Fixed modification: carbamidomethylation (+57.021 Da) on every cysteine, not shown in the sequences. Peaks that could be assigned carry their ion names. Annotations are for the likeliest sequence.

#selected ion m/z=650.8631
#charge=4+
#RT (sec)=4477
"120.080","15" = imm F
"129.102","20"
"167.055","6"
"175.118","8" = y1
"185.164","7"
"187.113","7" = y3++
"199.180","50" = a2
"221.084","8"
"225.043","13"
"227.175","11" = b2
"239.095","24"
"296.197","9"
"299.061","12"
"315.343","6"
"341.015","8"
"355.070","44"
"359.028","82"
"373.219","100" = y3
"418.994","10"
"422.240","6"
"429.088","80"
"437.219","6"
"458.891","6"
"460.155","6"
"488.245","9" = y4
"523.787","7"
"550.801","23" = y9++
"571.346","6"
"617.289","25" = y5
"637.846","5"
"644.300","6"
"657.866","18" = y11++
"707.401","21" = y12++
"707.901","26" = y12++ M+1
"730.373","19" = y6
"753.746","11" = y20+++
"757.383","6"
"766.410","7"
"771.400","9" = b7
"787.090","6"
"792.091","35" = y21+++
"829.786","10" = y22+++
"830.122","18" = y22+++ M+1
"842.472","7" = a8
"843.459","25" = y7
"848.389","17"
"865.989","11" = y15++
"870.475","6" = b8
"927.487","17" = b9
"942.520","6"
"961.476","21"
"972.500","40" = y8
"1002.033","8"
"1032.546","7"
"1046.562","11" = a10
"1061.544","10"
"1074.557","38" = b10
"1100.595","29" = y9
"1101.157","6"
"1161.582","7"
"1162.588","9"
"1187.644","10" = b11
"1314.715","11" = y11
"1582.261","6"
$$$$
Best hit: LIDGRESVGFLVTIKELLEDPTR
Confidence: 0.99
Calculated monoisotopic mass: 2599.4221 Da | Precursor mass error: +0.5 ppm | Explained intensity: 56% | Bonds covered: 17 of 22 | Source protein: Dihydrolipoyllysine-residue succinyltransferase component of 2-oxoglutarate dehydrogenase complex (sucB, P0AFG7) | Protein's organism: Escherichia coli

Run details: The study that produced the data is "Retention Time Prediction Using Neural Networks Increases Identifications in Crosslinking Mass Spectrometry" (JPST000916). The sample under study is from Escherichia coli. The study develops a neural network (xiRT) to predict chromatographic retention times of crosslinked peptides and uses them to rescore crosslink identifications. Data come from a DSS-crosslinked E. coli lysate separated by SEC, SCX, hSAX and reversed-phase chromatography, and from a crosslinked Fanconi anaemia monoubiquitin ligase complex separated by SCX and reversed phase. E. coli K-12 lysate SEC-fractionated, crosslinked with DSS, pooled, reduced/alkylated, LysC/trypsin digested, SCX and hSAX fractionated; nano-RP C18 50 cm LC, Q Exactive HF (or Fusion Lumos), top10 stepped-HCD, precursors z=3-6. Recorded for this sample: material: Fanconi anaemia monoubiquitin ligase complex; extract: SCX fractionation; fraction: SCX 25 to 28. The peptides come from proteins digested with trypsin.